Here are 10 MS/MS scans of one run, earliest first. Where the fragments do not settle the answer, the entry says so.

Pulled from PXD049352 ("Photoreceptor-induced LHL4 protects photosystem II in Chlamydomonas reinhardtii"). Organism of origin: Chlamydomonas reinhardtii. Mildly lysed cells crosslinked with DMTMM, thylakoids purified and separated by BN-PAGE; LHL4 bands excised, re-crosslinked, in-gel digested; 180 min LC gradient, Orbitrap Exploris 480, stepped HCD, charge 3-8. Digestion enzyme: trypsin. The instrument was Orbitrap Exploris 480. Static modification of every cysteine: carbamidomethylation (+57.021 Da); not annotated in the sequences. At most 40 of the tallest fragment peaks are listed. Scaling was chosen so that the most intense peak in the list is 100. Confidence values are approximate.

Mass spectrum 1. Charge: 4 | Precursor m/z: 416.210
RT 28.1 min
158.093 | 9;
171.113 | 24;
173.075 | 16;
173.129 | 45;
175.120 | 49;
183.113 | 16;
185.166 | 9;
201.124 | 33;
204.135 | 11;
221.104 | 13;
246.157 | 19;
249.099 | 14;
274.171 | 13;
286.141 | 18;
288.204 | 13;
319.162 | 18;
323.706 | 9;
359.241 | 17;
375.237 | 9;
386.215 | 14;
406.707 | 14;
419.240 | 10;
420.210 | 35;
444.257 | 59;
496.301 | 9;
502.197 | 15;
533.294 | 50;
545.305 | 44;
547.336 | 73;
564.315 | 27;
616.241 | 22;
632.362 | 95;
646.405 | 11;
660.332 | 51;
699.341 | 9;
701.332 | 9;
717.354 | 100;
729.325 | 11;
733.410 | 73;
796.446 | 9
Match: M[Oxidation]VTGD[Dehydrated]NIHTAQHIAR (55%); or M[Oxidation]VT[Dehydrated]GDNIHTAQHIAR (30%)
The fragments leave the site open.
Ion assignments under the best match:
y1: 175.120
y2: 246.157
y3: 359.241
y4: 496.301
y7: 796.446
b5: 502.197
b6: 616.241
b7: 729.325
y1-NH3: 158.093
b2-CH4SO: 183.113
a7: 701.332

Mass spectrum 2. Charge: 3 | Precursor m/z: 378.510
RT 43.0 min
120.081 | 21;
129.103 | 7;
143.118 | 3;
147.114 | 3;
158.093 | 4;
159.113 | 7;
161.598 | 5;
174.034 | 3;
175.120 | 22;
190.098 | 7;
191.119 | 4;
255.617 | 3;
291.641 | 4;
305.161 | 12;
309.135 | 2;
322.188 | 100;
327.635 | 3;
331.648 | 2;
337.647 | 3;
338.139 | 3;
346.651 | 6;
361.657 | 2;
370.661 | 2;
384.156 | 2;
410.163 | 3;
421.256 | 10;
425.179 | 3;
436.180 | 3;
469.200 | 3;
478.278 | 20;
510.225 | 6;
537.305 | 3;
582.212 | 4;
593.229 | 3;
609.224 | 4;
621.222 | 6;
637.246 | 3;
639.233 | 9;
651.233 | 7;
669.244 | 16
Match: STLQSDGVFR with an aluminium ion in place of three protons (+23.958 Da) (unlocalised) (90%)
Source protein: Photosystem II CP47 reaction center protein (psbB, P37255); Species: Chlamydomonas reinhardtii
Ion assignments:
y1: 175.120
y2: 322.188
y2²⁺: 161.598
y3: 421.256
y4: 478.278
y5²⁺: 309.135
y1-NH3: 158.093
y2-NH3: 305.161
F immonium: 120.081

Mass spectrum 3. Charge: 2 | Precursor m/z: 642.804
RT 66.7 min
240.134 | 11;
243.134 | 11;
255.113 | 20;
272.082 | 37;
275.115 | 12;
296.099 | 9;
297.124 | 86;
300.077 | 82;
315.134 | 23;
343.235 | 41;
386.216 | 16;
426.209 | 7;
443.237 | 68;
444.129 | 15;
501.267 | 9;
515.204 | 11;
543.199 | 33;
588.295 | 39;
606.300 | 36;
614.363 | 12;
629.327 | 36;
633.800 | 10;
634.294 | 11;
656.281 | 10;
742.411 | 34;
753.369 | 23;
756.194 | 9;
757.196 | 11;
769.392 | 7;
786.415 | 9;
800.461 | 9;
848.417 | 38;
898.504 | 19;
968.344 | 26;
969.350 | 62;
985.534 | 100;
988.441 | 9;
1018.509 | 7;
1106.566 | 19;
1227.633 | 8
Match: EYYSLWAS[Dehydrated]QR (30%)
Ion assignments:
y4: 443.237
y5: 629.327
y6: 742.411
b4: 543.199
b5: 656.281
y4-NH3: 426.209
precursor-H2O²⁺: 633.800
precursor-NH3²⁺: 634.294

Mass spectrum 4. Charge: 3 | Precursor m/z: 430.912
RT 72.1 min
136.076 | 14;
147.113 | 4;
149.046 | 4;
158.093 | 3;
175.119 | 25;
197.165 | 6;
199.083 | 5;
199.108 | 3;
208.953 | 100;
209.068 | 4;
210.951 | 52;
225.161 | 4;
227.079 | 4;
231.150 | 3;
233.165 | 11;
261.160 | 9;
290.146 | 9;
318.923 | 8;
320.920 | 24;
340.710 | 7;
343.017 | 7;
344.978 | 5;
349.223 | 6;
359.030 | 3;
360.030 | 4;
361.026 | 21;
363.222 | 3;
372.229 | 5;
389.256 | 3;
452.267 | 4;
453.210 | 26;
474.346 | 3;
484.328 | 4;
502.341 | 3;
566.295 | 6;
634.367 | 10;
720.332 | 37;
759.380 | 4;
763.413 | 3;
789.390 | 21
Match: KLFLPS[Dehydrated]GLYDR (85%)
Modified residues: dehydration on S6; Calculated monoisotopic mass: 1289.7132 Da; Source protein: Chlorophyll a-b binding protein, chloroplastic (lhcb5, Q9FEK6); Species: Chlamydomonas reinhardtii; Order not shown by the fragments: K1-F3, P5-G7
Ion assignments:
y1: 175.119
y2: 290.146
y3: 453.210
y4: 566.295
y7: 789.390
b3: 389.256
b4: 502.341
b7²⁺: 363.222
y1-NH3: 158.093
b2-NH3: 225.161
b3-NH3: 372.229
b4-H2O: 484.328
a4: 474.346
Y immonium: 136.076

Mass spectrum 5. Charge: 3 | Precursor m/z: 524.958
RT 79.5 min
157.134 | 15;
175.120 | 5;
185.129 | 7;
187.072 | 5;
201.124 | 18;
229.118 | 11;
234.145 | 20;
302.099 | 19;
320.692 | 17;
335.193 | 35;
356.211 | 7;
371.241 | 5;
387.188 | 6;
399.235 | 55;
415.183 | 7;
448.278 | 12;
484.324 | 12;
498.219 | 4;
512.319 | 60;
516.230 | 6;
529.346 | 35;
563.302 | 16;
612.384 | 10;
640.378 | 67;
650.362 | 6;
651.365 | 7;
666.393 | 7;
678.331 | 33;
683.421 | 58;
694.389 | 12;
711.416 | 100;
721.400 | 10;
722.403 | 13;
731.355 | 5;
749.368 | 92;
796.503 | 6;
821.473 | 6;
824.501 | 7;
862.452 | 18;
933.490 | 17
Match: RLEIQAIADDITSK (99%)
Modified residues: none; Calculated monoisotopic mass: 1571.8519 Da; Source protein: Cytochrome b6 (petB, Q00471); Species: Chlamydomonas reinhardtii; Peptide ends: one end was not made by the enzyme; Order not shown by the fragments: R1-E3, S13-K14
Ion assignments:
y2: 234.145
y3: 335.193
y4: 448.278
y5: 563.302
y6: 678.331
y7: 749.368
y8: 862.452
y9: 933.490
b3: 399.235
b4: 512.319
b5: 640.378
b5²⁺: 320.692
b6: 711.416
b6²⁺: 356.211
b7: 824.501
y7-H2O: 731.355
b6-NH3: 694.389
a3: 371.241
a4: 484.324
a5: 612.384
a6: 683.421
a7: 796.503
int(AI-CO): 157.134
int(AI): 185.129
int(AD): 187.072
int(DI-CO): 201.124
int(DI): 229.118
int(ADD): 302.099
int(IADD): 415.183

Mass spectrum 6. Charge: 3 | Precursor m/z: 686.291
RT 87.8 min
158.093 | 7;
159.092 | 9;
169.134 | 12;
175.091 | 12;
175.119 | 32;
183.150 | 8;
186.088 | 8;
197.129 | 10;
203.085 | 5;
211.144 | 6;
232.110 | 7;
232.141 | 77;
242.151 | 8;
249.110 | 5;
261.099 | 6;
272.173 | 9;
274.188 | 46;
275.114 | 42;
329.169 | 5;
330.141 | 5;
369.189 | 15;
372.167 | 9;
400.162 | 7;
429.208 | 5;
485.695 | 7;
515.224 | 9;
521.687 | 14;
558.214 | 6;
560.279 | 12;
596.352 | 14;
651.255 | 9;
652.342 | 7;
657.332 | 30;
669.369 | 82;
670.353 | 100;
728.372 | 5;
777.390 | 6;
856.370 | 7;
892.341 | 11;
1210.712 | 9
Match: AMYFGGVYDTWAPGGGDVR and a calcium ion in place of two protons (+37.947 Da), position not fixed by the fragments (40%)
Ion assignments:
y1: 175.119
y2: 274.188
y6: 560.279
y7: 657.332
y7²⁺: 329.169
y8: 728.372
b2: 203.085
y1-NH3: 158.093
y4-NH3: 429.208
a2: 175.091
W immonium: 159.092

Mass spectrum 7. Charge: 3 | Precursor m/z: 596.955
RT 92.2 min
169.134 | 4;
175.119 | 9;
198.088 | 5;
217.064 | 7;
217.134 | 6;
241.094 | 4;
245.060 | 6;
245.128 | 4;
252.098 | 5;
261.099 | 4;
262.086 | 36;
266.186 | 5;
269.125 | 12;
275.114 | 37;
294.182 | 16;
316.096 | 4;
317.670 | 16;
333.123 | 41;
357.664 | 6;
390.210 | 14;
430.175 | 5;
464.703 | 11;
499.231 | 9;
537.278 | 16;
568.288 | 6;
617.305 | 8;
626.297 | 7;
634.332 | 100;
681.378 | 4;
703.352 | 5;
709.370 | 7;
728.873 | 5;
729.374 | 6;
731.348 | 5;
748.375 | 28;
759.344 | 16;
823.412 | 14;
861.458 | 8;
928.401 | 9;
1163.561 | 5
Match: none found

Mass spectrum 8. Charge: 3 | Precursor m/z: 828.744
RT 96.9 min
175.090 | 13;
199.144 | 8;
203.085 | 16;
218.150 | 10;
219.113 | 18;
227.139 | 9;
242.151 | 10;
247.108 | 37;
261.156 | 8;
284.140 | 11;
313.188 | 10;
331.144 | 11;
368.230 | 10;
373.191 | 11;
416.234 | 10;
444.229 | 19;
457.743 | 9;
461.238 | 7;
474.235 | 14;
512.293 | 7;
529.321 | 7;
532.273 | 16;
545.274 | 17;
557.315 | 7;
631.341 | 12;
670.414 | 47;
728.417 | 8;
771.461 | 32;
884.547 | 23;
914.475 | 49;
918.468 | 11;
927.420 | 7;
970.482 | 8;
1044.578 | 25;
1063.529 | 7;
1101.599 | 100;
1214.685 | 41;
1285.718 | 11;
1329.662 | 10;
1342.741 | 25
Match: [Delta:H(2)C(2)]-YGLNAVCTHLGCVVPWVAAENK (40%)
Ion assignments:
y2: 261.156
y4: 461.238
y5: 532.273
y6: 631.341
y8: 914.475
y8²⁺: 457.743
y12: 1329.662
y17²⁺: 970.482
b2: 247.108
b4: 474.235
b5: 545.274
a2: 219.113
int(VAA): 242.151
int(AVC): 331.144

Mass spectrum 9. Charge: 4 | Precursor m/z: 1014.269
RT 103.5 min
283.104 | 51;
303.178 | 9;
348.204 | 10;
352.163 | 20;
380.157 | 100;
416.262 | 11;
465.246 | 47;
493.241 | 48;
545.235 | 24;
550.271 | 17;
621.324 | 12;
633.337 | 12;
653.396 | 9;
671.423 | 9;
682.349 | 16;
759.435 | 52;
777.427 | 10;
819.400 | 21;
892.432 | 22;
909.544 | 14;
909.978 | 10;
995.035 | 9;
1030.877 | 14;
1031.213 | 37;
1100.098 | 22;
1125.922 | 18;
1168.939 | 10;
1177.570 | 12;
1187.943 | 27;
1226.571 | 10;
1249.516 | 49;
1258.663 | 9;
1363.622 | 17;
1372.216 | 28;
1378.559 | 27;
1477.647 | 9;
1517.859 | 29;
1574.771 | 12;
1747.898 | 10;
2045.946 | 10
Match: AN[Ammonia-loss]GGPLGEGLDPLHPGGAFDPLGLADDPDTFAELKVKEIK (35%)
Ion assignments:
y11²⁺: 653.396
y13: 1517.859
y13²⁺: 759.435
y15: 1747.898
y16²⁺: 909.978
y18²⁺: 995.035
y20²⁺: 1100.098
y26²⁺: 1372.216
y29³⁺: 1030.877
y32³⁺: 1125.922
y33³⁺: 1168.939
y34³⁺: 1187.943
b4: 283.104
b5: 380.157
b6: 493.241
a5: 352.163
a6: 465.246
int(PLH): 348.204
int(PGGAFD): 545.235
y29³⁺+i: 1031.213

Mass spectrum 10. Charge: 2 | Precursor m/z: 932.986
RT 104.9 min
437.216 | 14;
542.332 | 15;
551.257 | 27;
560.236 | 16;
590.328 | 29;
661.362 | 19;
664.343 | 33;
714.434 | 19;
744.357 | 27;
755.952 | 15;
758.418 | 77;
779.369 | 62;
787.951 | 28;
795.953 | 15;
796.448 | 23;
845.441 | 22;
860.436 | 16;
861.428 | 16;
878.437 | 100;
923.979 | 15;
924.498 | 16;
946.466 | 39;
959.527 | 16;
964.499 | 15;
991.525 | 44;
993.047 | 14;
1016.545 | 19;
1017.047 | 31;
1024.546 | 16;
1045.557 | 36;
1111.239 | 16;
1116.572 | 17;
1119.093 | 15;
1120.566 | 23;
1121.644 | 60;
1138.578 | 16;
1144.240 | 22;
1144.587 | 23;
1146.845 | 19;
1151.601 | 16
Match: PEGFELAPPDRVPAEIK (30%)
Ion assignments:
y10: 1121.644
b5: 560.236
b7: 744.357
precursor-H2O²⁺: 923.979
precursor-NH3²⁺: 924.498